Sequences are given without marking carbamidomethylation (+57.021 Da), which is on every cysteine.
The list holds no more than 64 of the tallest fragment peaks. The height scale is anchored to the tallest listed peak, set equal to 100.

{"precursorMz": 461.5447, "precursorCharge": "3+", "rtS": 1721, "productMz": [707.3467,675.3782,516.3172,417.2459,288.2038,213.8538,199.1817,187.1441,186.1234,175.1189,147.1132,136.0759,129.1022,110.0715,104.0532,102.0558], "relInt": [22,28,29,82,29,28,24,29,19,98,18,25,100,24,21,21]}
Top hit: EHSPDGDEVELR
ID confidence: fairly high
Molecular formula: C56H87N17O24; Monoisotopic mass: 1381.6110 Da; Error: +0.9 ppm; Backbone bonds with an ion: 4 of 11; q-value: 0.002; Observed mass: 1381.612 Da; Order taken from the database: E1-E8
Labelled peaks: [(102.06, "a1+"), (110.07, "imm. H"), (175.12, "y1+"), (288.20, "y2+"), (417.25, "y3+"), (516.32, "y4+")]

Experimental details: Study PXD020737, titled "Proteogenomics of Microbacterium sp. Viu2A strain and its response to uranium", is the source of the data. The origin of the sample is Microbacterium sp. Sample conditions: strain: Viu2A. enzyme=trypsin. For these measurements the instrument was Q Exactive HF.